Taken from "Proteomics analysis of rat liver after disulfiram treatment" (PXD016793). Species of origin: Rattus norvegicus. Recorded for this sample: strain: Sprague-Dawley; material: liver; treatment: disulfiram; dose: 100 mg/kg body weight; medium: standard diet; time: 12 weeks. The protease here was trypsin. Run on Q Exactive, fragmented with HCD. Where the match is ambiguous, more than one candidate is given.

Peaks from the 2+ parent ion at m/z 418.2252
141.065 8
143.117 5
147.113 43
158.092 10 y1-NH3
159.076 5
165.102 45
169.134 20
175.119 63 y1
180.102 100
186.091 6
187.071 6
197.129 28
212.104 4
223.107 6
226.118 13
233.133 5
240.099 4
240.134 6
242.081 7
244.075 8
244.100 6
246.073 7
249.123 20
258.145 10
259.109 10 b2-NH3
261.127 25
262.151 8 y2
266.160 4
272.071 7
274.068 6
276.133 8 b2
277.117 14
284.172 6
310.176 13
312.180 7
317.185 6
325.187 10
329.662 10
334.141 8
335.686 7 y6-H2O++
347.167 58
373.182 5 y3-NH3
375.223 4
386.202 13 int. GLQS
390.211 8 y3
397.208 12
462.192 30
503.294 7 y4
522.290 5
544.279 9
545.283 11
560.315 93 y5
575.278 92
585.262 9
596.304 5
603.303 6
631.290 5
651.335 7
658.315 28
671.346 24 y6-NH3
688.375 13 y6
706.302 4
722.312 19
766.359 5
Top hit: FQGLQSR
Estimated probability: 99%
Lower-ranked matches: nothing close
Modifications: none | Calculated mass: 834.4348 Da | Error: +1.3 ppm | Explained intensity: 25% | Cleavages seen: 6 of 6 | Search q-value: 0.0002 | Organism: Rattus norvegicus